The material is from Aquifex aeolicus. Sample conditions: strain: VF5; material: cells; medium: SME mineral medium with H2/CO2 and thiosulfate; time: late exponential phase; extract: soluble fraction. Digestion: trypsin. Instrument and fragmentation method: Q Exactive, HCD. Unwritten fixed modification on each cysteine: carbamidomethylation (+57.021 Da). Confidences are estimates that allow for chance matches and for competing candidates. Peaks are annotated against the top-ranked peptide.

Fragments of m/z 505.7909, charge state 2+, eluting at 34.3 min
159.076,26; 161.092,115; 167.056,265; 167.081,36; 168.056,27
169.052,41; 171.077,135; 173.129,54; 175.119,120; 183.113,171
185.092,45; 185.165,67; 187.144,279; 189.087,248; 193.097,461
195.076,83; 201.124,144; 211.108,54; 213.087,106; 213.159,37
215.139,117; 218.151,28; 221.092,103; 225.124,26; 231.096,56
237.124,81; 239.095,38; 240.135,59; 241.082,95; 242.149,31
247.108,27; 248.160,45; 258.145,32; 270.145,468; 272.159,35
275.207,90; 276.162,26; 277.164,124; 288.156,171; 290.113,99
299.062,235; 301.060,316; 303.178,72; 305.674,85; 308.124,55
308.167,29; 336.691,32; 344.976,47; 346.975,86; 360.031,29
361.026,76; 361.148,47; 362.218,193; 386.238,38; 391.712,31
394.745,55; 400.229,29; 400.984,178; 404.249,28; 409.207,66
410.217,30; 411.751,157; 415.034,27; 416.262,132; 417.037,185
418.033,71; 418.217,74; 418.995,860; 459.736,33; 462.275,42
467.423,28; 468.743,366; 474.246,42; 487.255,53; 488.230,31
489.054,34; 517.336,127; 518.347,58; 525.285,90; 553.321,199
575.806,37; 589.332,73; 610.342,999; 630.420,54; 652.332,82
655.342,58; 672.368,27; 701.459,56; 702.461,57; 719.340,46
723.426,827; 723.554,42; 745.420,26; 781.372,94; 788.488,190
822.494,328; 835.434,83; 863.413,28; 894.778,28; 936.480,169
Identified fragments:
  175.119 y1
  303.178 y2
  416.262 y3
  553.321 y4
  277.164 y4(2+)
  610.342 y5
  305.674 y5(2+)
  723.426 y6
  362.218 y6(2+)
  822.494 y7
  411.751 y7(2+)
  462.275 y8(2+)
  189.087 b2
  288.156 b3
  171.077 b2-18
  270.145 b3-18
  410.217 b8-17(2+)
  161.092 a2
Top candidate: STVLGHIQR, probability 0.99
PTMs: none
Formula: C43H75N15O13
Precursor error: +0.4 ppm
Share of listed intensity explained: 37%
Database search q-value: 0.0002
Protein: ATP-dependent 6-phosphofructokinase (pfkA, O67605)
Position in protein: 247-255
Species: Aquifex aeolicus
Measured neutral mass: 1009.567 Da